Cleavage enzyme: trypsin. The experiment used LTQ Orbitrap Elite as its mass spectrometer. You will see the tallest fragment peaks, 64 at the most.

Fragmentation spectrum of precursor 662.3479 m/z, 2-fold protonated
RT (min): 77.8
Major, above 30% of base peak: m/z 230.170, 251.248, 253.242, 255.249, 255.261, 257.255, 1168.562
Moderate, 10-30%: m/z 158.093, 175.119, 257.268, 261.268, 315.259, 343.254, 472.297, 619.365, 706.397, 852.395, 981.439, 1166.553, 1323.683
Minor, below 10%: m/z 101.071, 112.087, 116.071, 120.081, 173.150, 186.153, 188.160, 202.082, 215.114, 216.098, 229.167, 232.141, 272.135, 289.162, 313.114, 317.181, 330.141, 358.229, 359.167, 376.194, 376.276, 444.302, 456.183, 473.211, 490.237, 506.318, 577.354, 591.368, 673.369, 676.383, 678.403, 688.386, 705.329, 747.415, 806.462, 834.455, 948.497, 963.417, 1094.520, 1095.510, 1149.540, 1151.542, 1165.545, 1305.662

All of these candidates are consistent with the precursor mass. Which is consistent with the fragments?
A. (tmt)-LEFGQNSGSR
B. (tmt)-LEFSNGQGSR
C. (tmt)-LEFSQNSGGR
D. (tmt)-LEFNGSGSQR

C: (tmt)-LEFSQNSGGR. Matched b and y ions: 8 for A, 8 for B, 14 for C and 7 for D.

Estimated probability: 99%
Peak identities: 101.071 = Q immonium, 112.087 = R-NH3 immonium, 120.081 = F immonium, 158.093 = y1-NH3, 175.119 = y1, 202.082 = internal SGG, 215.114 = y2-NH3, 230.170 = whole tag, 232.141 = y2, 272.135 = y3-NH3, 289.162 = y3, 315.259 = a1, 330.141 = internal SQN, 343.254 = b1, 359.167 = y4-NH3, 376.194 = y4, 444.302 = a2, 472.297 = b2, 473.211 = y5-NH3, 490.237 = y5, 591.368 = a3, 619.365 = b3, 678.403 = a4, 688.386 = b4-H2O, 705.329 = y7, 706.397 = b4, 806.462 = a5, 834.455 = b5, 852.395 = y8, 948.497 = b6, 981.439 = y9, 1323.683 = precursor